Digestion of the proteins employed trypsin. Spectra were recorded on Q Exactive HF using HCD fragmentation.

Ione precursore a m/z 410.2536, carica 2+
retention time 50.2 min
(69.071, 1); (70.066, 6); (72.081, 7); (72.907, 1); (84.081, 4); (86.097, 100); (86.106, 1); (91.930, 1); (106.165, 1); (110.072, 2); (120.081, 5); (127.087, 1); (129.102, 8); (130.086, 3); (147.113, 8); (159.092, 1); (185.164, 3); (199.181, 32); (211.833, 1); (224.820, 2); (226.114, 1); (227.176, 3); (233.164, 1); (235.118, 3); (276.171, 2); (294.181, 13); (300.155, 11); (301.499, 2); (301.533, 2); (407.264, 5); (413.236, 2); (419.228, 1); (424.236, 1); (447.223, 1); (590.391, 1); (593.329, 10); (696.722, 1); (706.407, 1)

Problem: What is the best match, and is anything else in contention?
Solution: LIADIFK, confident, 98%

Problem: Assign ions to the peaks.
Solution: y1 (147.113) | y2 (294.181) | y3 (407.264) | y5 (593.329) | y6 (706.407) | b2 (227.176) | b4 (413.236) | y1-18 (129.102) | y1-17 (130.086) | y2-18 (276.171) | a2 (199.181) | internal-IAD (300.155) | internal-ADIF (447.223) | imm(K-17) (84.081) | imm(L/I) (86.097) | imm(F) (120.081)

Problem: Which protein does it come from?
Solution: Methylmalonyl-CoA mutase family protein (OGH68_35450, A0ABY6IGU5), residues 187 to 193; the same sequence is also encoded elsewhere (other genes: 1).